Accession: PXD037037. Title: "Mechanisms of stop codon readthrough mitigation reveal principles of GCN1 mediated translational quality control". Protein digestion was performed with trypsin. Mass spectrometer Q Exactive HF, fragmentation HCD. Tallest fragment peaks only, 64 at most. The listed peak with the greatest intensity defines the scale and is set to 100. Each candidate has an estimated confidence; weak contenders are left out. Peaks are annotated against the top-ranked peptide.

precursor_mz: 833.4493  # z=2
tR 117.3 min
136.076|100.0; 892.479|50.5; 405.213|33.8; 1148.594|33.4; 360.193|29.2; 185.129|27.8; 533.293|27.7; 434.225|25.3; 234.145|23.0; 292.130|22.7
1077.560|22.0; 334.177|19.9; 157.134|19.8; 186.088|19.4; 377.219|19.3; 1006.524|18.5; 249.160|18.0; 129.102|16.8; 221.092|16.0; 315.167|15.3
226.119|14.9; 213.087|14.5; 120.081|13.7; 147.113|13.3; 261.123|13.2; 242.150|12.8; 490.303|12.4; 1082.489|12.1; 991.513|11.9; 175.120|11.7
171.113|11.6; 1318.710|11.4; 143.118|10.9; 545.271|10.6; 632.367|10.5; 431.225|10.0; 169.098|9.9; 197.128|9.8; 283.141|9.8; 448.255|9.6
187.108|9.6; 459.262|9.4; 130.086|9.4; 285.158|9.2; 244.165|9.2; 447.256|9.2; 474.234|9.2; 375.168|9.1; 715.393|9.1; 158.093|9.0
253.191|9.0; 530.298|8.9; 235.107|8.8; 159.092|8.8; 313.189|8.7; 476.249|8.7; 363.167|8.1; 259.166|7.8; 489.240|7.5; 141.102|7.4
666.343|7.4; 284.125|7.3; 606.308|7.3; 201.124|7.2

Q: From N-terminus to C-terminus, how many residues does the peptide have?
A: It has 16 residues.

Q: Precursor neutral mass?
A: From (m/z − 1.00728) × 2 we get 1664.884 Da.

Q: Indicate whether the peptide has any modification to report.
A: The answer is no.

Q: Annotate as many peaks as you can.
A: [(129.102, "y1-H2O"), (130.086, "y1-NH3"), (136.076, "imm(Y)"), (143.118, "GI-CO internal"), (147.113, "y1"), (157.134, "a2"), (158.093, "AN-CO internal"), (171.113, "GI internal"), (185.129, "b2"), (186.088, "AN internal"), (221.092, "YG internal"), (234.145, "y2"), (235.107, "AY internal"), (242.150, "GIA internal"), (261.123, "PY internal"), (283.141, "ANP internal"), (292.130, "AYG internal"), (313.189, "GIAA internal"), (334.177, "YGI internal"), (360.193, "PYV internal"), (375.168, "NPY internal"), (377.219, "a4"), (405.213, "b4"), (434.225, "y4"), (459.262, "PYVV internal"), (474.234, "NPYV internal"), (530.298, "PYVVA internal"), (533.293, "y5"), (632.367, "y6"), (892.479, "y8"), (1006.524, "y9"), (1077.560, "y10"), (1148.594, "y11"), (1318.710, "y13")]

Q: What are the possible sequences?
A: LAYGIAANPYVVAESK, very high, 99%